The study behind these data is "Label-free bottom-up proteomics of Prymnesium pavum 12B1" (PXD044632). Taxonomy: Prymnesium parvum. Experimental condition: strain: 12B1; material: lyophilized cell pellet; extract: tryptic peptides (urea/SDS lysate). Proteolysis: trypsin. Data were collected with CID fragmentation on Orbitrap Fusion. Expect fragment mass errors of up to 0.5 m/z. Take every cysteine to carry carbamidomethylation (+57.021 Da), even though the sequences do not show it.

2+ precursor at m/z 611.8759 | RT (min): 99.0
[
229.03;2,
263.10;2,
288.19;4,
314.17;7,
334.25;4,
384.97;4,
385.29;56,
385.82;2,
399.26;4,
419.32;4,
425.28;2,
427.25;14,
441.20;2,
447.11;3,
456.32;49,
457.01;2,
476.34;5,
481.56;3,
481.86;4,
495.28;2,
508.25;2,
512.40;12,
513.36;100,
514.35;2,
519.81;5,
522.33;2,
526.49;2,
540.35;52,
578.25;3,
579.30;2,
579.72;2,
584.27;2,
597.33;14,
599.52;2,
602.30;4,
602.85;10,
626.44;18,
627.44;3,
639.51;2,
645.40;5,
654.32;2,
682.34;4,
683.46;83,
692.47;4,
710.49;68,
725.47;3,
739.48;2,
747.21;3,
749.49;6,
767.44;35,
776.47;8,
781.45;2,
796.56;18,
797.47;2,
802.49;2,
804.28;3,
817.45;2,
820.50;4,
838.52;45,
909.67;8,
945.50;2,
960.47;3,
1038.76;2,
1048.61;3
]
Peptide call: LAELLGLGAPLR
Posterior probability: 99%
Modifications: none
Formula: C56H99N15O15
Calculated mass: 1221.7445 Da
Error: -5.9 ppm
Protein: Protein transport protein SEC23 (AB1Y20_022767, A0AB34JJR6)
Protein positions: 198-209
Taxon: Prymnesium parvum
Fragment annotation:
y2	288.19
b3	314.17
y3	385.29
a4	399.26
b4	427.25
y4	456.32
y5-H2O	495.28
a5	512.40
y5	513.36
y5 M+1	514.35
y10++	519.81
b5-H2O	522.33
b5	540.35
b6	597.33
parent-H2O++	602.85
y6	626.44
y6 M+1	627.44
y7	683.46
b7-H2O	692.47
b7	710.49
a8	739.48
b8-H2O	749.49
b8	767.44
y8	796.56
y8 M+1	797.47
b9-H2O	820.50
b9	838.52
y9	909.67
b11	1048.61